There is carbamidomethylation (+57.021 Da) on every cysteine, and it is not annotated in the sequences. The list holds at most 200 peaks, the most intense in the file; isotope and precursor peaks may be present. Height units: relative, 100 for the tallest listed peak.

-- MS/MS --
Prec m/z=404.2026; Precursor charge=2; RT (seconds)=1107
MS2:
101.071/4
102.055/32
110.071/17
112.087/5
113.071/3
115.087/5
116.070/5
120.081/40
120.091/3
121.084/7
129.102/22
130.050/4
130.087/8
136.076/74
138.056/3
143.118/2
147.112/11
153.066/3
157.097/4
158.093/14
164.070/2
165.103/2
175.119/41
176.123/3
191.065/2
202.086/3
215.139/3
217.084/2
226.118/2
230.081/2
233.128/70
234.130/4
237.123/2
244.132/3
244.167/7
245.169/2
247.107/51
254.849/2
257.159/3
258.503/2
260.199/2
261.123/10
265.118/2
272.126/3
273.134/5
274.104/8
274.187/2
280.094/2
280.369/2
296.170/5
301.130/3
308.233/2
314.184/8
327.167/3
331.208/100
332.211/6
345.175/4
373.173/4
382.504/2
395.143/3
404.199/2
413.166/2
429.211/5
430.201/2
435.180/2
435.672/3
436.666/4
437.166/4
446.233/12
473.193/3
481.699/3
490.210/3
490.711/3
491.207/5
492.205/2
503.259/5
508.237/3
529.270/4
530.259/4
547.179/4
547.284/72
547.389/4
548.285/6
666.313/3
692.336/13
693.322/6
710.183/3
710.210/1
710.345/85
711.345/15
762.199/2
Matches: {"PYTDGVR": "very high"}
Mods: none; Calculated mass: 806.3923 Da; Explained intensity: 71%; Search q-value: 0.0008; Termini: one end was not made by the enzyme; Order not fixed by the main ion series: none
Assignments: y1 at 175.119, y2 at 274.187, y3 at 331.208, y4 at 446.233, y5 at 547.284, y6 at 710.345, b2 at 261.123, y1-NH3 at 158.093, y2-NH3 at 257.159, y3-NH3 at 314.184, y4-NH3 at 429.211, y5-H2O at 529.270, y5-NH3 at 530.259, y6-H2O at 692.336, y6-NH3 at 693.322, a2 at 233.128, internal GV-CO at 129.102, internal GV at 157.097, internal TD at 217.084, internal YT-CO at 237.123, internal YT-H2O at 247.107, internal YT at 265.118, internal DGV at 272.126, internal TDG at 274.104, internal TDGV at 373.173, internal YTDG at 437.166, R-NH3 immonium at 112.087, Y immonium at 136.076, y1 M+1 at 176.123, a2 M+1 at 234.130, y3 M+1 at 332.211, y5 M+1 at 548.285, y6 M+1 at 711.345

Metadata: The digesting enzyme was trypsin. Instrument: Orbitrap Exploris 240, HCD.